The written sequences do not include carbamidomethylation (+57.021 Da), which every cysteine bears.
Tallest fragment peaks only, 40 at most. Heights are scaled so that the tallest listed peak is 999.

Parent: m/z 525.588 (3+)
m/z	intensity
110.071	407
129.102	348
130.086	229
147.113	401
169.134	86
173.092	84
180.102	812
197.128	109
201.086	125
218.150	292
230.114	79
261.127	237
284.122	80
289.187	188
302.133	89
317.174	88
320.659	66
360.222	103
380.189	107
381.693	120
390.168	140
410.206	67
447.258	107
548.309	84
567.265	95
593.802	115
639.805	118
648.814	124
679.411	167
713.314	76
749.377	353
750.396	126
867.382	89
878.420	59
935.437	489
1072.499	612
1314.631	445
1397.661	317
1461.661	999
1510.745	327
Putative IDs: {"LM[Oxidation]ELHGEGGSTSAAAK": "very high, 99%"}
Modifications: oxidation on M2
Molecular formula: C64H107N19O25S
Matched intensity: 70%
From protein: Small ribosomal subunit protein eS1 (rps3a, Q6PBY1)
Organism: Danio rerio
Observed mass: 1573.742 Da
Order taken from the database: G8-S10
Ions assigned: y1 (147.113); y2 (218.150); y3 (289.187); y4 (360.222); y5 (447.258); y6 (548.309); y9 (749.377); y10 (878.420); y11 (935.437); y12 (1072.499); y14 (1314.631); y15 (1461.661); b2 (261.127); b3 (390.168); b5^2 (320.659); y1-H2O (129.102); y1-NH3 (130.086); y14-H2O^2 (648.814); y15-CH4SO (1397.661); b2-CH4SO (197.128); internal-SAA (230.114); internal-ELH (380.189); imm H (110.071)

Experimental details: The sample was taken from Danio rerio. Sample details: material: larval heads. The proteins underwent trypsin digestion. Which instrument? Q Exactive. Processing: isotope clusters collapsed and converted to charge 1; other peaks left as measured.